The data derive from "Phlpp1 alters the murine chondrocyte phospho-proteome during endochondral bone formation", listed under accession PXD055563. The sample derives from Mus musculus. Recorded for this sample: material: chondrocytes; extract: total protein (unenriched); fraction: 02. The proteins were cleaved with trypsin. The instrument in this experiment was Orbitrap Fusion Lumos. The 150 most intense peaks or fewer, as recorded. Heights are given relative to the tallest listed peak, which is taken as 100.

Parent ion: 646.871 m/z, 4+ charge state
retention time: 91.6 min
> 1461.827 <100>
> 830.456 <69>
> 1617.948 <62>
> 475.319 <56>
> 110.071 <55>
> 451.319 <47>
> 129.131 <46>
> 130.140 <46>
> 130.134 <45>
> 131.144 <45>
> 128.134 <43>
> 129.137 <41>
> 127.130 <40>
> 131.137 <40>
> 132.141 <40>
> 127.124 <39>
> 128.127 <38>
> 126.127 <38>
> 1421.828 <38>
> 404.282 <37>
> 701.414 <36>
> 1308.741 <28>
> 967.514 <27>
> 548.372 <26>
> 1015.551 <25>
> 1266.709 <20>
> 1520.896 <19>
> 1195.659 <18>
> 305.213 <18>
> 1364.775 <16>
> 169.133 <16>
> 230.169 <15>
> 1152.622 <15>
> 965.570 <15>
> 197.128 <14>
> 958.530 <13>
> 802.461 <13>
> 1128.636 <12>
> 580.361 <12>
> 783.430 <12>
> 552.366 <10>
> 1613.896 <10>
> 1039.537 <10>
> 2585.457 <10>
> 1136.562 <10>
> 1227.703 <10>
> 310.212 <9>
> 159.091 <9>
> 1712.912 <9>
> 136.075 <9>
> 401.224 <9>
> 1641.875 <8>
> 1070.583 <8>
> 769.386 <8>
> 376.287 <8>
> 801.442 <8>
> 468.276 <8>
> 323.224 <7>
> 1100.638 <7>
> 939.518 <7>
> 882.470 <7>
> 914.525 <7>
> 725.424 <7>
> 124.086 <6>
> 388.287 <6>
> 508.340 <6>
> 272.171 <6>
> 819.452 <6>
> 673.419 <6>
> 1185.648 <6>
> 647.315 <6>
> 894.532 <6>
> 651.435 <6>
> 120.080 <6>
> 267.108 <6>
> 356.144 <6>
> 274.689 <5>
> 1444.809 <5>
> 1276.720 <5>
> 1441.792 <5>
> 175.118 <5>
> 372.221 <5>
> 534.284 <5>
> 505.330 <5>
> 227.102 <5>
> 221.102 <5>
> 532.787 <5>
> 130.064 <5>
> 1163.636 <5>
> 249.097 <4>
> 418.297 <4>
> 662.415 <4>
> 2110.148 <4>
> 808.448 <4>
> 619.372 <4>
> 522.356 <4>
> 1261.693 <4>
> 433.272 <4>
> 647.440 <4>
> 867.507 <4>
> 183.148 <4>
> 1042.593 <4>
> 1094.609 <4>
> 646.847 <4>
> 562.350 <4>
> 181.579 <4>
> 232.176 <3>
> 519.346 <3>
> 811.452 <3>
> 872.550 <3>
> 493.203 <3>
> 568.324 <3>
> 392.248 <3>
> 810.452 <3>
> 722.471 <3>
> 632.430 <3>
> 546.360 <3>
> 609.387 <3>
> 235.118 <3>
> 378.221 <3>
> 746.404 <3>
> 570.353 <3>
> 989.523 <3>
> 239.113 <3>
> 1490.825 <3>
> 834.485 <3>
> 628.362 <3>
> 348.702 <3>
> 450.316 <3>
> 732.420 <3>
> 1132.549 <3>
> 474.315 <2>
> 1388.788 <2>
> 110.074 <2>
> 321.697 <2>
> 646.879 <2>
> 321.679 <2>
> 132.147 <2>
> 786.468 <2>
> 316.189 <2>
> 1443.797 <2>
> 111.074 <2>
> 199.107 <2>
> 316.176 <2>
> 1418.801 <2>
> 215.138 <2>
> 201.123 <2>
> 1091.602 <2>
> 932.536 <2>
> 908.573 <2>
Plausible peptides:
1) [TMTpro]-VAPEEHPVLLTEAPLNPK[TMTpro] + a sodium ion in place of a proton (+21.982 Da) (site open) (90%)
Precursor neutral mass: 2583.455 Da
Peak assignments: y1 (451.319) | y2 (548.372) | y2++ (274.689) | y3 (662.415) | y5 (872.550) | y7 (1094.609) | y8 (1195.659) | y9 (1308.741) | y10 (1421.828) | y11 (1520.896) | y12 (1617.948) | y16 (2110.148) | b1 (404.282) | b2 (475.319) | b4 (701.414) | b5 (830.456) | b6 (967.514) | b7++ (532.787) | b8 (1163.636) | b9 (1276.720) | b12 (1641.875) | b13 (1712.912) | a1 (376.287) | a4 (673.419) | a5 (802.461) | a6 (939.518) | int. PV-CO (169.133) | int. PV (197.128) | int. PE-CO (199.107) | int. LT (215.138) | int. PE (227.102) | int. HP (235.118) | int. EH-CO (239.113) | int. EH-H2O (249.097) | int. EH (267.108) | int. PVL (310.212) | int. PEE (356.144) | int. PEEH (493.203) | imm H (110.071) | intact tag (305.213) | tag reporter (126.127) | tag reporter (127.124) | tag reporter (127.130) | tag reporter (128.127) | tag reporter (128.134) | tag reporter (129.131) | tag reporter (129.137) | tag reporter (130.134) | tag reporter (130.140) | tag reporter (131.137) | tag reporter (131.144) | tag reporter (132.141) | tag reporter (132.147) | imm H M+1 (111.074)